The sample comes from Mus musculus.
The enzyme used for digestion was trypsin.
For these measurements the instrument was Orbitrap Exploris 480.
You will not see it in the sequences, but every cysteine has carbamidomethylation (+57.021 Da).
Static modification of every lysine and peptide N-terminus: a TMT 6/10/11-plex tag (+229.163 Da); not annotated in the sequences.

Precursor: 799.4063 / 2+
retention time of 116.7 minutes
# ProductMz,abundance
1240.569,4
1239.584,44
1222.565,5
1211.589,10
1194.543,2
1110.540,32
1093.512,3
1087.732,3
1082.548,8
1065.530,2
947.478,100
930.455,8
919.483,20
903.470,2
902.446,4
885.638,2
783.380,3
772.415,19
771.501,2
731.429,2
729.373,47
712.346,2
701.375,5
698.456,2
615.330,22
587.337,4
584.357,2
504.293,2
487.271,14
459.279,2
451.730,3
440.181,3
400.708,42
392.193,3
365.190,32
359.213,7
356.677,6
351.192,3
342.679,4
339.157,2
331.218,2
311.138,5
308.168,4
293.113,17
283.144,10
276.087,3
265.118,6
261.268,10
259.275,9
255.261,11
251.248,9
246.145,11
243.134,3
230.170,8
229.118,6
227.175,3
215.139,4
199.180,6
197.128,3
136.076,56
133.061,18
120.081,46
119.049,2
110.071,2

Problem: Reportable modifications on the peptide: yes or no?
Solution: No.

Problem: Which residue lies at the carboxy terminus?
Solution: Asparagine, symbol N.

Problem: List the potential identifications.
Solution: EQQNAFYEILN (confidence 99%)

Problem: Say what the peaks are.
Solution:
ion	m/z
y(1)	133.061
y(2)	246.145
b(1)	359.213
b(2)	487.271
b(3)	615.330
b(4)	729.373
b(6)	947.478
b(7)	1110.540
b(8)	1239.584
y(2)-NH3	229.118
b(4)-NH3	712.346
b(5)-NH3	783.380
b(6)-NH3	930.455
b(7)-NH3	1093.512
b(8)-NH3	1222.565
a(1)	331.218
a(2)	459.279
a(3)	587.337
a(4)	701.375
a(6)	919.483
a(7)	1082.548
a(8)	1211.589
int. IL-CO	199.180
int. EI-CO	215.139
int. IL	227.175
int. EI	243.134
int. YE-CO	265.118
int. FY-CO	283.144
int. YE	293.113
int. FY	311.138
int. FYE	440.181
immonium F	120.081
immonium Y	136.076
intact tag	230.170

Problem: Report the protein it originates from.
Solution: Immunoglobulin G-binding protein A (spa, P38507, Staphylococcus aureus), residues 161 to 171.

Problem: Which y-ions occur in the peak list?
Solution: y1 and y2.